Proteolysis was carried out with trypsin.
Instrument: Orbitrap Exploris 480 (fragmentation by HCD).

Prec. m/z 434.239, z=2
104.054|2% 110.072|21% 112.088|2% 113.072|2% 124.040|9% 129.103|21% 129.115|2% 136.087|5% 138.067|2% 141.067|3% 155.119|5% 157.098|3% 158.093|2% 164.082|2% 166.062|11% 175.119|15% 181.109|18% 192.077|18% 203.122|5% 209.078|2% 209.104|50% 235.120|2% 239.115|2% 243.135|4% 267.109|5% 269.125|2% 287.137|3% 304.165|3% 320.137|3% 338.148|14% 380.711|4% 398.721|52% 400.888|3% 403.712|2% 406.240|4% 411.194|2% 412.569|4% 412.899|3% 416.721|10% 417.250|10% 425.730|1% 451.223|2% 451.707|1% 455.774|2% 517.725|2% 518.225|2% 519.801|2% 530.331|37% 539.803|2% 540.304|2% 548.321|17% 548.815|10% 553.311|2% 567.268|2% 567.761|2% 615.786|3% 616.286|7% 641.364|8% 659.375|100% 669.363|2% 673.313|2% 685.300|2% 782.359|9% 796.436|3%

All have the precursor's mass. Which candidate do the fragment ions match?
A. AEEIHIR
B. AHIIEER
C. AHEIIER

Selected: C, AHEIIER. The b and y ion matches total 3 for A, 6 for B and 9 for C.

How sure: 95%
Peak annotations: 659.375 = y_5+; 398.721 = y_6++; 209.104 = b_2+; 530.331 = y_4+; 110.072 = imm(H); 181.109 = a_2+; 175.119 = y_1+; 338.148 = b_3+; 417.250 = y_3+; 641.364 = y_5-H2O+; 267.109 = int(HE); 243.135 = int(EI); 287.137 = y_2-NH3+; 320.137 = b_3-H2O+; 796.436 = y_6+; 304.165 = y_2+; 239.115 = int(HE-CO); 158.093 = y_1-NH3+; 112.088 = imm(R-NH3); 129.115 = imm(R); 425.730 = precursor-NH3++